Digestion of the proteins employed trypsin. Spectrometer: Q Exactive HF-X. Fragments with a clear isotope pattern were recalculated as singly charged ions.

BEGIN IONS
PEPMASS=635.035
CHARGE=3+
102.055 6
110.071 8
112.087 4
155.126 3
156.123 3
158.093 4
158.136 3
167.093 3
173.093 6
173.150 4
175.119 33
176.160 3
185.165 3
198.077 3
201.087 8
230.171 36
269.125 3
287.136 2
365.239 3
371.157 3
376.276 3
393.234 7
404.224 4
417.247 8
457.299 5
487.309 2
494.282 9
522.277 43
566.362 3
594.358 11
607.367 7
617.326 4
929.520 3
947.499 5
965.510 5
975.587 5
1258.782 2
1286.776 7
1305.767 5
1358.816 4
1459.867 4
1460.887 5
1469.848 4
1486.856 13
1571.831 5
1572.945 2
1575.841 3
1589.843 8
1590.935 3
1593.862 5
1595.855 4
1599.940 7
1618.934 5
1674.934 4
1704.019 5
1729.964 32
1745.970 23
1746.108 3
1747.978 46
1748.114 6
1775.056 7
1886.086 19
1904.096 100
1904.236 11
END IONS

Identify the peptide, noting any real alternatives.
1. EALEK[+229.1629]EK[+229.1629]AEIER: 99%

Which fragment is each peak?
y1 at 175.119 | y3 at 417.247 | y5 at 617.326 | y8 at 1460.887 | b2 at 201.087 | b6 at 929.520 | b7 at 1286.776 | b9 at 1486.856 | b10 at 1599.940 | y1-NH3 at 158.093 | y2-NH3 at 287.136 | a1 at 102.055 | a2 at 173.093 | a7 at 1258.782 | R-NH3 immonium at 112.087 | tag ion at 230.171